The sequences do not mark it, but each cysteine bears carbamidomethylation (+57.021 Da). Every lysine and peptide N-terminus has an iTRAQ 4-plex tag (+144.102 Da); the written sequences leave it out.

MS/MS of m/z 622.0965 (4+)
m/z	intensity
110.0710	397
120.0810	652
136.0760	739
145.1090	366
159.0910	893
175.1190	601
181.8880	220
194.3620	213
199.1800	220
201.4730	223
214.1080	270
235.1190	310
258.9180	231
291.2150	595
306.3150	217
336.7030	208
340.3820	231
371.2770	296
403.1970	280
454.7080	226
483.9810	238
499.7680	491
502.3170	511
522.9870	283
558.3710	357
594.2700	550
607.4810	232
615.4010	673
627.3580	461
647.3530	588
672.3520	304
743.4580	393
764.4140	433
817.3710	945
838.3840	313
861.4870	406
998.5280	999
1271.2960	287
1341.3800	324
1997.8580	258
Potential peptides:
* LLMLQNALTTMLPHHAGLNPR (confidence 0.90)
Theoretical neutral mass: 2484.3579 Da
Explained intensity: 39%
Bonds covered: 9 of 20
Protein: Cleavage and polyadenylation specificity factor subunit 1 (Cpsf1, Q9EPU4)
Residues: 1357-1377
Measured neutral mass: 2484.357 Da
Labelled peaks:
ion	m/z
y1	175.1190
y6	627.3580
y7	764.4140
y9	998.5280
y9 2+	499.7680
y12 2+	672.3520
b2	371.2770
b3	502.3170
b4	615.4010
b5	743.4580
b14 2+	861.4870
imm H	110.0710
tag ion	145.1090

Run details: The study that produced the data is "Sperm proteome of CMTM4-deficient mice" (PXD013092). Species: Mus musculus. The digest was prepared with trypsin. Spectra were acquired on Q Exactive.